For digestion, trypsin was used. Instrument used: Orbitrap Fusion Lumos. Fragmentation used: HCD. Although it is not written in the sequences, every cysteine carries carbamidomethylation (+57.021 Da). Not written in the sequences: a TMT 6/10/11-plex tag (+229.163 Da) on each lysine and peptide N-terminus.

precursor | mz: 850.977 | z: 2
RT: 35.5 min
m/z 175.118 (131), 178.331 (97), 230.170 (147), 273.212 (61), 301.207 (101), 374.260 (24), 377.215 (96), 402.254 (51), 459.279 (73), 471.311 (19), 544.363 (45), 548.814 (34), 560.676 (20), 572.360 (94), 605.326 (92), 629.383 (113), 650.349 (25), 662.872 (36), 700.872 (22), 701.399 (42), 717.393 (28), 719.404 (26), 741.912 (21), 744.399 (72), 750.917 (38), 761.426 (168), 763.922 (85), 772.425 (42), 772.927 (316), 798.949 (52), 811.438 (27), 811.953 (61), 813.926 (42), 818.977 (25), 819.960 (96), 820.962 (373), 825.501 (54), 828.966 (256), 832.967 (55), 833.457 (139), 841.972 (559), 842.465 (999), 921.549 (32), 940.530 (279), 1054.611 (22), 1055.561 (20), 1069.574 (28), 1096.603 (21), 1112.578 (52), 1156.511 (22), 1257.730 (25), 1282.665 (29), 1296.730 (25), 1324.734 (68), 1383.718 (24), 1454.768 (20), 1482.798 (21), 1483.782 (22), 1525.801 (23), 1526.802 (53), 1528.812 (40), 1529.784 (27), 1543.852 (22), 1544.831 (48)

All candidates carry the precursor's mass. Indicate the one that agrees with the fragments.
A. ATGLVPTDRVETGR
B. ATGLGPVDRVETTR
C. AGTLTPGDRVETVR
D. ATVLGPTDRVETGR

B
Matching the b and y ions to the spectrum gives 9 for A, 17 for B, 6 for C and 7 for D.

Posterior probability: 0.99
Explained peaks: precursor-NH3²⁺ 842.465, precursor-H2O²⁺ 841.972, b8 940.530, y6 761.426, intact tag 230.170, y1 175.118, b5 629.383, b1 301.207, y3 377.215, b4 572.360, y5 605.326, b13²⁺ 763.922, b3 459.279, y6-NH3 744.399, b11 1324.734, a1 273.212, b7 825.501, y10-NH3 1112.578, b2 402.254, a4 544.363, b11²⁺ 662.872, b9²⁺ 548.814, y12-NH3 1282.665, y12²⁺ 650.349, y13-NH3 1383.718, a2 374.260, y13²⁺ 700.872, y9-NH3 1055.561